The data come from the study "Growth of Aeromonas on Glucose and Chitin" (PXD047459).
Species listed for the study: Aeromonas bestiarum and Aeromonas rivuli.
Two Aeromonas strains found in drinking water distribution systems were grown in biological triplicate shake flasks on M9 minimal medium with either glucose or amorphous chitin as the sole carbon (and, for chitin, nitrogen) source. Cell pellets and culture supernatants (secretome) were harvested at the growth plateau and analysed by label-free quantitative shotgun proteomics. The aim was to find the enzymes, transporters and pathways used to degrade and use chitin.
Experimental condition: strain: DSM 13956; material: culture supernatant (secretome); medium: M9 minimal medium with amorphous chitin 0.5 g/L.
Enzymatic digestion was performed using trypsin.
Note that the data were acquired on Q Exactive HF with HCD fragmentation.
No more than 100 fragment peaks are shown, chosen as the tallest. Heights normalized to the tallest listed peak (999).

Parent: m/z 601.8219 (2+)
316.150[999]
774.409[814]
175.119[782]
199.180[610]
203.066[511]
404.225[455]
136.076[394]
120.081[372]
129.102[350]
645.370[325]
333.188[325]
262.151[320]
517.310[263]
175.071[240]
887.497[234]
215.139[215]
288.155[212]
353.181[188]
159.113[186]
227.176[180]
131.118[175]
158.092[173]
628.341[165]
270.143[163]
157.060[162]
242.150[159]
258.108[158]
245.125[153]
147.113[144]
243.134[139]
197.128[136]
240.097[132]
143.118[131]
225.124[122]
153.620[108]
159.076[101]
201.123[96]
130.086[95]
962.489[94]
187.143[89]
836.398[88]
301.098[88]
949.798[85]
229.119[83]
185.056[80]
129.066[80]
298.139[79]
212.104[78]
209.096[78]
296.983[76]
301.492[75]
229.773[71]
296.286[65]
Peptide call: SDLIEQLAASR (firm)
Mods: none | Precursor error: -0.8 ppm | Matched intensity: 69% | Neutral mass: 1201.629 Da
Explained peaks: 175.119 = y1; 262.151 = y2; 333.188 = y3; 404.225 = y4; 517.310 = y5; 645.370 = y6; 774.409 = y7; 887.497 = y8; 203.066 = b2; 316.150 = b3; 158.092 = y1-NH3; 245.125 = y2-NH3; 628.341 = y6-NH3; 185.056 = b2-H2O; 298.139 = b3-H2O; 175.071 = a2; 288.155 = a3; 159.076 = int AS; 199.180 = int LI-CO; 201.123 = int DL-CO; 215.139 = int IE-CO; 225.124 = int IE-H2O; 227.176 = int LI; 229.119 = int DL; 240.097 = int EQ-H2O; 242.150 = int QL; 243.134 = int IE; 258.108 = int EQ